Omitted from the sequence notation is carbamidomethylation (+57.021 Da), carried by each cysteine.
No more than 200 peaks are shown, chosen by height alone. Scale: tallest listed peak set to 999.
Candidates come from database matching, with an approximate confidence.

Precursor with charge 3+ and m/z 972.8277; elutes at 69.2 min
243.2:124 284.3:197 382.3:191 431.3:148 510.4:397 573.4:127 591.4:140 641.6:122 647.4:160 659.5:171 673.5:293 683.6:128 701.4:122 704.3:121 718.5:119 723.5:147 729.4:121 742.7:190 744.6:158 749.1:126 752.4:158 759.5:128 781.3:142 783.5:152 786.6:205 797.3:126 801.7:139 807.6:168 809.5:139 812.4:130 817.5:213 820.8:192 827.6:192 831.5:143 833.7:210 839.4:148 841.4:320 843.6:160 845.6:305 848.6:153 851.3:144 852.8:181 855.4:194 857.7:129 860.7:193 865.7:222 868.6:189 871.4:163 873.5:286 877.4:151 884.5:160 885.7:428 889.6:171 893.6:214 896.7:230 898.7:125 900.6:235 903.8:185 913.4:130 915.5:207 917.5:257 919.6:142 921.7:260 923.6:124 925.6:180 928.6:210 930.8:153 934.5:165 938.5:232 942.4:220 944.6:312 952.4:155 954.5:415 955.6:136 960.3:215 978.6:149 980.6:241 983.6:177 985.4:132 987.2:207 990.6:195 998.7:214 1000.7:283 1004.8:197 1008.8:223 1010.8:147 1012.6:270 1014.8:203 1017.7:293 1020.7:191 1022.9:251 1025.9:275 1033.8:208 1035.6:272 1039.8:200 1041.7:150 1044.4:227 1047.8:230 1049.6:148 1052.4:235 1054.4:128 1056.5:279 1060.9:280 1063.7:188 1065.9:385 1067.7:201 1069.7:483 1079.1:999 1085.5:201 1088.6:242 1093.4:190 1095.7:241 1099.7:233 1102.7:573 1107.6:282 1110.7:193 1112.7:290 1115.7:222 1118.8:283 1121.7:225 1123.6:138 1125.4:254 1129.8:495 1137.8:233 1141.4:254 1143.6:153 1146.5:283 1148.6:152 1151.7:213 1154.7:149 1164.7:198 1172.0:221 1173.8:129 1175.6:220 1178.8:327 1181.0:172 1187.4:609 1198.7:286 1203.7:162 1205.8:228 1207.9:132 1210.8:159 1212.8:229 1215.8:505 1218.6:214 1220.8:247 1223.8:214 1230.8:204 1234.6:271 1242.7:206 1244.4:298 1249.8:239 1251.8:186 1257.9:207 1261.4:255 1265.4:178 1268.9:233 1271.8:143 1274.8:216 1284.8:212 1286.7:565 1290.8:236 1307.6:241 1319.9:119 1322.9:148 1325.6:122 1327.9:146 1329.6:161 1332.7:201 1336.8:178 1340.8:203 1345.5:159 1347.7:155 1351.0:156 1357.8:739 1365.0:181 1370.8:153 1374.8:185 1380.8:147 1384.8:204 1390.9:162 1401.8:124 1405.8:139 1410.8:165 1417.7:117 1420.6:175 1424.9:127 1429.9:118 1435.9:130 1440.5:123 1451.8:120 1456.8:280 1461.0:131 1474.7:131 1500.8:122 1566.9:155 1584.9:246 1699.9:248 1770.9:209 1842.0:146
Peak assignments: 1079.1: y20++, 1357.8: y12, 1187.4: y22++, 1102.7: y9, 1286.7: y11, 1215.8: y10, 1129.8: y21++ or b22++, 885.7: y16++, 944.6: b9, 845.6: y7, 1146.5: b11, 1456.8: y13, 921.7: y17++, 1699.9: y15, 1584.9: y14, 1770.9: y16, 987.2: y18++, 1332.7: b13, 1365.0: y25++, 659.5: y5 or b6, 431.3: b4, 1842.0: y17
Shortlist: {"STIELDTPSMAADQVAALEQSVNEKIR": "very high, 99%"}
Modified residues: none; Precursor mass error: +2.3 ppm; Matched intensity: 19%; Bond coverage: 15 of 26; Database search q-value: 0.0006; Species: Pogona vitticeps; Stretches of unproven order: S1-T2, I3-E4, D6-T7, P8-S9, E19-Q20, S21-R27

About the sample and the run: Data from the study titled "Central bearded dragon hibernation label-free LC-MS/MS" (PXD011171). The sample was prepared from Pogona vitticeps. Cleaved with trypsin. The measurements were made on Orbitrap Fusion Lumos. MS2 resolution: low (0.5 m/z tolerance).